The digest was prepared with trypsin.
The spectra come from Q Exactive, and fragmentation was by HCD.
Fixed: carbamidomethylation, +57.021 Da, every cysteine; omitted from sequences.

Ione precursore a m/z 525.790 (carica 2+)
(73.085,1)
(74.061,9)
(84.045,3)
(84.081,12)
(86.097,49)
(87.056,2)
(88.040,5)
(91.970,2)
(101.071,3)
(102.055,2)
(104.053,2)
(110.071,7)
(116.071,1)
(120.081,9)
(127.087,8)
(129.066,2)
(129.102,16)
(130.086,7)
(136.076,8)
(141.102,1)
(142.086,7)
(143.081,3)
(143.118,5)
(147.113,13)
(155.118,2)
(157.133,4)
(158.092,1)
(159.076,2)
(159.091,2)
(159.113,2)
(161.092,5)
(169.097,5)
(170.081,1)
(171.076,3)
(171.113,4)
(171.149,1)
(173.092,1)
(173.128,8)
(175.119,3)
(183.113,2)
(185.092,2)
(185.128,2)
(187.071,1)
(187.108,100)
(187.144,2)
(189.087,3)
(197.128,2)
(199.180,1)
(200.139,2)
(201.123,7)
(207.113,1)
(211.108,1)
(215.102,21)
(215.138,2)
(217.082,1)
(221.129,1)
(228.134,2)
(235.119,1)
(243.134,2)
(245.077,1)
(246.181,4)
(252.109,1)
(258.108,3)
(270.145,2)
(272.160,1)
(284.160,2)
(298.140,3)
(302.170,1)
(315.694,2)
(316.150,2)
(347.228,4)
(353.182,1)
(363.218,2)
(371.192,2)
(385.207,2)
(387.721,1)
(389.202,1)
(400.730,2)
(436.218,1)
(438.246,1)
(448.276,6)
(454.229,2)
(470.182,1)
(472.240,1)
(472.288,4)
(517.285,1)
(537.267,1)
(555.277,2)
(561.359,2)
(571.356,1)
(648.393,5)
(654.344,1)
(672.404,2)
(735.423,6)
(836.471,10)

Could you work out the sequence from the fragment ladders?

The neutral mass calculated from the precursor m/z 525.790 and charge 2+ is 1049.565 Da.

y ions: C-terminus first, starting mass water plus a proton (19.018):
y1 147.113: +128.095 = K
y2 246.181: +99.068 = V
y3 347.228: +101.047 = T
y4 448.276: +101.048 = T
y5 561.359: +113.083 = L/I
y6 648.393: +87.034 = S
y7 735.423: +87.030 = S
y8 836.471: +101.048 = T
Spacing between the final y ion and MH+: 214.10 = maybe D + V; order not shown

From a start of one proton (1.007), the b ions read from the N-terminal end:
b2 215.102: +214.095 = maybe D + V; order not shown
b3 316.150: +101.048 = T

These steps get as far as (214.095 Da)TSSLTTVK, leaving the gaps open. Any L could be I.

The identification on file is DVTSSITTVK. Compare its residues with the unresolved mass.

214.095: DV, 214.095 by calculation
Total: 1049.560 Da calculated, 1049.565 Da from the precursor.

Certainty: 0.99
Annotated peaks:
74.061: imm(T)
84.081: imm(K-NH3)
86.097: imm(L/I)
88.040: a1
129.102: y1-H2O
130.086: y1-NH3
147.113: y1
161.092: int(TS-CO)
171.076: int(TS-H2O)
173.128: int(VT-CO)
183.113: int(VT-H2O)
187.108: a2
187.144: int(IT-CO)
189.087: int(TS)
197.128: int(IT-H2O)
201.123: int(VT)
215.102: b2
215.138: int(IT)
246.181: y2
284.160: int(SIT-H2O)
298.140: b3-H2O
302.170: int(SIT)
315.694: y6-H2O++
316.150: b3
347.228: y3
389.202: int(TSSI)
448.276: y4
561.359: y5
648.393: y6
735.423: y7
836.471: y8